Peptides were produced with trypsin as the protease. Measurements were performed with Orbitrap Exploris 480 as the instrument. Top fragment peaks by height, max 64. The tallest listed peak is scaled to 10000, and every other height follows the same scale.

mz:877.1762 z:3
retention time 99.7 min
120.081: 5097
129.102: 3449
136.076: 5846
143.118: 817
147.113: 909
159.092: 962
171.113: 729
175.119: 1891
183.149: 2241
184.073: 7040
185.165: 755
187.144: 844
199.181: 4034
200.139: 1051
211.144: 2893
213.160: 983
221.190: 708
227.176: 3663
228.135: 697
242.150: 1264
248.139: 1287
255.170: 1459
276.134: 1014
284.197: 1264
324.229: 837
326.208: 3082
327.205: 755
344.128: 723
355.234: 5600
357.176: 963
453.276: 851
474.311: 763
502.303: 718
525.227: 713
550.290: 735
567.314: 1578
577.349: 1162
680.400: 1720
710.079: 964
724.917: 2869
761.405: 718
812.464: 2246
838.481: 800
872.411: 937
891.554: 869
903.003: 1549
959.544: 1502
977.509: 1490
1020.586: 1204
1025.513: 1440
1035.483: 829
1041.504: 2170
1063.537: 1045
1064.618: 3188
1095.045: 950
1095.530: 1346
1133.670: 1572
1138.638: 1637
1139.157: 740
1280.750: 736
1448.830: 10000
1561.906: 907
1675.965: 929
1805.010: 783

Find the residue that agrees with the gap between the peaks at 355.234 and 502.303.
Gap: 147.069 | Match: phenylalanine (F) | Residue mass: 147.068

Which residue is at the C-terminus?
R, that is, arginine.

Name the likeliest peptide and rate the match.
1) IIQFPLIENLPAFLESVKGFVVR, confident

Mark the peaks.
120.08	Imm-F
175.12	y1
183.15	int(PL-CO)
199.18	a2
200.14	int(NL-CO)
211.14	int(PL)
227.18	b2
228.14	int(NL)
242.15	int(IQ)
248.14	int(QF-CO)
276.13	int(QF)
324.23	int(PLI)
355.23	b3
357.18	int(IEN)
474.31	a4
502.30	b4
567.31	int(PLIEN)
577.35	y5
680.40	int(PLIENL)
724.92	y13^2+
838.48	y15^2+
903.00	y16^2+
959.54	y17^2+
1020.59	y9
1064.62	y19^2+
1133.67	y10
1280.75	y11
1448.83	y13
1561.91	y14
1675.97	y15
1805.01	y16

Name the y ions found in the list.
y1, y5, y9, y10, y11, y13, y14, y15, y16, y17 and y19.

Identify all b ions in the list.
b2, b3 and b4.

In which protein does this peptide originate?
Vitellogenin domain-containing protein (apobb.1, A0A8C4GX89), residues 1938 to 1960.